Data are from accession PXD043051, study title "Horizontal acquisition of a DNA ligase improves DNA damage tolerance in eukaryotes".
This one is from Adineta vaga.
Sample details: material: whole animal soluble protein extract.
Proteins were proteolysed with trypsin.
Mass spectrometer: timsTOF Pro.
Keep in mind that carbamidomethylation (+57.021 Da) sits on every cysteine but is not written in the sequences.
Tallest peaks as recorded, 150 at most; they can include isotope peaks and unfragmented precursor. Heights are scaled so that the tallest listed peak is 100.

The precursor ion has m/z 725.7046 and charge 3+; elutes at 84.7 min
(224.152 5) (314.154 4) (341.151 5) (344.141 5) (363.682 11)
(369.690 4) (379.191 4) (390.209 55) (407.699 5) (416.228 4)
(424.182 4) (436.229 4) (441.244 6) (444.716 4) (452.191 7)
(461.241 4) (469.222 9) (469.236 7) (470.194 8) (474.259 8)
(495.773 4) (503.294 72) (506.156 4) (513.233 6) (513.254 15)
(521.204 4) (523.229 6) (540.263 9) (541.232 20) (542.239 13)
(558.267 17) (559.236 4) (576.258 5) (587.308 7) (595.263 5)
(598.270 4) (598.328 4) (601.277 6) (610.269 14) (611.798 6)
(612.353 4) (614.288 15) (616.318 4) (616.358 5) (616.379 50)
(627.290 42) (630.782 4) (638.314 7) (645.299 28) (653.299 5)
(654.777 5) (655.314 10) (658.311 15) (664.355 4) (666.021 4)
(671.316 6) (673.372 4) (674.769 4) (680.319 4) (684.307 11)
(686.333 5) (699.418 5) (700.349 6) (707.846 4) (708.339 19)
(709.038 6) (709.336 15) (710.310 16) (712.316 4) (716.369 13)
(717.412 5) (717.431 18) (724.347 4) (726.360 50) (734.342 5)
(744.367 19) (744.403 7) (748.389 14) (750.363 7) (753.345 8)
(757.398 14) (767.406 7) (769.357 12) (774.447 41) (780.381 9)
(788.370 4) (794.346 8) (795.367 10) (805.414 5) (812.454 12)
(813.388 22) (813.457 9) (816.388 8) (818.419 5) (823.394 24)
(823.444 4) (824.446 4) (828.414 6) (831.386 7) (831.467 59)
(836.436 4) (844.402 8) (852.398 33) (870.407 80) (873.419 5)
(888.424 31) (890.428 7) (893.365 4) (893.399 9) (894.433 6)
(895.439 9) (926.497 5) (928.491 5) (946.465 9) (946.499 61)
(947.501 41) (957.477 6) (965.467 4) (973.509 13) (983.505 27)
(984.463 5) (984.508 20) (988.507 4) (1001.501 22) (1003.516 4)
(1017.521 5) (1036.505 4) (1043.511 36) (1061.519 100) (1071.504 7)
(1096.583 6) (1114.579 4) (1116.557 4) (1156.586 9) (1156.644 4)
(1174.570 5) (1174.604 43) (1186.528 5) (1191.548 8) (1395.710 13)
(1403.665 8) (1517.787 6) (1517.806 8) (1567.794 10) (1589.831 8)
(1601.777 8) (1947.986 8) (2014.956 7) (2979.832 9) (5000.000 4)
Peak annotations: y(4) = 390.209; b(4)-H2O = 469.222; y(5) = 503.294; b(5)-H2O = 540.263; b(5) = 558.267; y(6) = 616.379; b(6)-H2O = 627.290; b(6) = 645.299; y(14)-NH3²⁺ = 664.355; y(7)-H2O = 699.418; y(15)²⁺ = 716.369; y(7) = 717.431; b(7) = 744.367; y(16)-NH3²⁺ = 757.398; y(8) = 774.447; b(8)-H2O = 813.388; y(9) = 831.467; y(18)-NH3²⁺ = 836.436; b(9)-H2O = 870.407; b(9) = 888.424; y(10)-H2O = 928.491; y(10) = 946.499; y(10) isotope = 947.501; a(10) = 973.509; b(10)-H2O = 983.505; b(10)-H2O isotope = 984.508; y(20)²⁺ = 988.507; b(10) = 1001.501; y(11)-H2O = 1043.511; y(11) = 1061.519; b(11)-H2O = 1096.583; b(11) = 1114.579; y(12)-H2O = 1156.586; y(12) = 1174.604
Candidates, best first:
1. QATWASVSGILDDGGTIIGSAR, probability 99%
Mods: none
Elemental formula: C93H151N27O33
Calculated mass: 2174.0968 Da
Error: -2.2 ppm
Intensity explained: 52%
Backbone bonds with an ion: 14 of 21